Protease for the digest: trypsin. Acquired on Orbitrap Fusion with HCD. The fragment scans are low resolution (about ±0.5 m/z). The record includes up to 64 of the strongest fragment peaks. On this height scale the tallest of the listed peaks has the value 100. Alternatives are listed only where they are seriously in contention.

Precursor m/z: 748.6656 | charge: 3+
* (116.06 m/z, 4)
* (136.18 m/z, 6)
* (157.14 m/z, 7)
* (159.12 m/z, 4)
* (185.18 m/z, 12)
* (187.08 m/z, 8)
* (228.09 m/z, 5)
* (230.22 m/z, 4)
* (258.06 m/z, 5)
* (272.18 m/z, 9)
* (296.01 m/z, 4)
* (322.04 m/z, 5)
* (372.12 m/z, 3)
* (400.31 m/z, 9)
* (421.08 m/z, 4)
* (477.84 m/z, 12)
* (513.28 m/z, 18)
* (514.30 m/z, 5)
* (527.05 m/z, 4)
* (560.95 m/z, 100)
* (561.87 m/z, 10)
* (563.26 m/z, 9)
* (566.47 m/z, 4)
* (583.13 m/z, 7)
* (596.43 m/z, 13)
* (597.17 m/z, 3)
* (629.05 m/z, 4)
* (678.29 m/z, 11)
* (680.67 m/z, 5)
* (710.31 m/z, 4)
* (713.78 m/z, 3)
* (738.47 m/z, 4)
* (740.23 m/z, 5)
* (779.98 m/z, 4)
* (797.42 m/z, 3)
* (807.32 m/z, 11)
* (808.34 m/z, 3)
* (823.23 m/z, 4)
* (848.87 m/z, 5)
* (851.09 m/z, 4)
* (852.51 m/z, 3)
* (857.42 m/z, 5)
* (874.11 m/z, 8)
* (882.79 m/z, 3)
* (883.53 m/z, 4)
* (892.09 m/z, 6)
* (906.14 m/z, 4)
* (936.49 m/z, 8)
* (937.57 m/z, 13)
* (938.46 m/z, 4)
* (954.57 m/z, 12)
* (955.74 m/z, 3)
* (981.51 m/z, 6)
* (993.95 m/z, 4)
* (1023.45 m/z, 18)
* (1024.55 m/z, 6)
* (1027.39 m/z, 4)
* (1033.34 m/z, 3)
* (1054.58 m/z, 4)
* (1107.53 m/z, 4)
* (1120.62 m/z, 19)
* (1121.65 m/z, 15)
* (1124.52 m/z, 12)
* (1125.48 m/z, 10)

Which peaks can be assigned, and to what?
ion	m/z
y2+	272.18
y3+	400.31
y4+	563.26
y5+	678.29
y6+	807.32
y7+	936.49
y8+	1023.45
y9+	1120.62
y9++	560.95
y10++	596.43
y15++	857.42
y16++	937.57
y17++	993.95
b2+	258.06
b8+	954.57
b8++	477.84
b10+	1124.52
y1-H2O+	157.14
b4-H2O+	513.28
a2+	230.22
Imm-Y	136.18
Imm-W	159.12
b4-H2O+ M+1	514.30
y6+ M+1	808.34
b8+ M+1	955.74
y8+ M+1	1024.55
y9+ M+1	1121.65
b10+ M+1	1125.48

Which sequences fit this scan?
AWLC[Carbamidomethyl]HNGDVAPSEEDYQPR - 0.99

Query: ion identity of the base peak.
The ion y9++ gives the peak at m/z 560.95; it corresponds to the last 9 residues (PSEEDYQPR), charge 2+.

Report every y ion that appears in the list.
y2, y3, y4, y5, y6, y7, y8, y9, y10, y15, y16 and y17.

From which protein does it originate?
NADH:ubiquinone oxidoreductase 17.2 kD subunit (TK0001_5069, A0A2N9AWF8), residues 109 to 127; the same sequence is also encoded elsewhere (other genes: 1).